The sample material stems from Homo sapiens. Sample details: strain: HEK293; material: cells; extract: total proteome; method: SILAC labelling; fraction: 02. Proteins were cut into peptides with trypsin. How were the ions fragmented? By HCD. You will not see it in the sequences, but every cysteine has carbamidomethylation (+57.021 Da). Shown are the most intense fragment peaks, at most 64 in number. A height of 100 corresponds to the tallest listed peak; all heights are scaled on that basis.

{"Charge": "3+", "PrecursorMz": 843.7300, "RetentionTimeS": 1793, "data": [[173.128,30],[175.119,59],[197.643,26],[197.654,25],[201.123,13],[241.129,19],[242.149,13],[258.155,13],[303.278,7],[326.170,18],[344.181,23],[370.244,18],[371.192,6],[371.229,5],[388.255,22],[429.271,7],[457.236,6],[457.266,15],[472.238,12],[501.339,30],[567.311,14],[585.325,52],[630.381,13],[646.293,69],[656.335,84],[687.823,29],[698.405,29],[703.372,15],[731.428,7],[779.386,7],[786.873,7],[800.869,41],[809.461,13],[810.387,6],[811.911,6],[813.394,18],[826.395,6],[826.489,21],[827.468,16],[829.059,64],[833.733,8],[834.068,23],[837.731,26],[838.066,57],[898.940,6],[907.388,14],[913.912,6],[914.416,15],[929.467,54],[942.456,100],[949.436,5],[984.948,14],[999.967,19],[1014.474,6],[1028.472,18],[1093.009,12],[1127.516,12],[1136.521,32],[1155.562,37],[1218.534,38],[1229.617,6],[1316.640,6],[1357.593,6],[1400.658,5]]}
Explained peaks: y1 (175.12); y7 (703.37); y9 (929.47); y11 (1155.56); y12 2+ (656.34); y15 2+ (811.91); y17 2+ (898.94); y18 2+ (942.46); y19 2+ (999.97); y20 2+ (1093.01); y21 2+ (1136.52); b2 (258.16); b5 (646.29); b8 (907.39); b11 (1218.53); b12 2+ (687.82); b14 2+ (800.87); b16 2+ (913.91); b17 2+ (949.44); b18 2+ (984.95); b19 2+ (1028.47); b21 2+ (1127.52); y4-NH3 (457.24); b2-NH3 (241.13); precursor-H2O 3+ (837.73); precursor-NH3 3+ (838.07); int(SSPV) (371.19)
Shortlist:
#1 TRSWDSSSPVDRPEPEAASPTTR [highly likely, 90%]
Mods: none; Precursor error: -8.3 ppm; Explained intensity: 57%; Cleavages seen: 15 of 22; Source protein: Zinc finger C3HC-type protein 1 (ZC3HC1, Q86WB0); Location: 352-374; Neutral mass: 2528.168 Da; Residues whose order the peaks leave open: T1-R2, P9-D11, P13-E14, P15-E16, P20-T21